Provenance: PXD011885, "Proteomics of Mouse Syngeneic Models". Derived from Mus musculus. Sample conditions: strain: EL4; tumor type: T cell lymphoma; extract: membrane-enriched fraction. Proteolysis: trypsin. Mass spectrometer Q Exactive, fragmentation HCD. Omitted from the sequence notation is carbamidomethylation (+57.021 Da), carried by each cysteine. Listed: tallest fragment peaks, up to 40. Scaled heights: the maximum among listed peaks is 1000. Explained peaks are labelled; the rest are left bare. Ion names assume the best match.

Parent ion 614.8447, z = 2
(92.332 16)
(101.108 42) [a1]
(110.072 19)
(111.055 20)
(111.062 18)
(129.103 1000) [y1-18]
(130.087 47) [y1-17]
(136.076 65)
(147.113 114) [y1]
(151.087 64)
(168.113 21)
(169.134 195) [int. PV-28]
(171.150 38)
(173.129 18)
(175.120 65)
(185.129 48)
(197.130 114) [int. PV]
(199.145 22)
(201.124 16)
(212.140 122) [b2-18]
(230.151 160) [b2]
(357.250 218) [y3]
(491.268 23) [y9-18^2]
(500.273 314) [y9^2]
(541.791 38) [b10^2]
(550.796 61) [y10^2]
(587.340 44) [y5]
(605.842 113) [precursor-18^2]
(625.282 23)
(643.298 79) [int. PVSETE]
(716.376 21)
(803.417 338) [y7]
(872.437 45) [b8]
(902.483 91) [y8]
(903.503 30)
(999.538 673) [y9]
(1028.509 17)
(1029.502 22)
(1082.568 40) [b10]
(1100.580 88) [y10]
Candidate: KTPVSETEPLK
Confidence: 0.99
PTMs: none
Precursor error: +3.1 ppm
Matched intensity: 88%
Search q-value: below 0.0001
Protein: Proliferation marker protein Ki-67 (Mki67, E9PVX6)
Residues: 796-806
Measured neutral mass: 1227.675 Da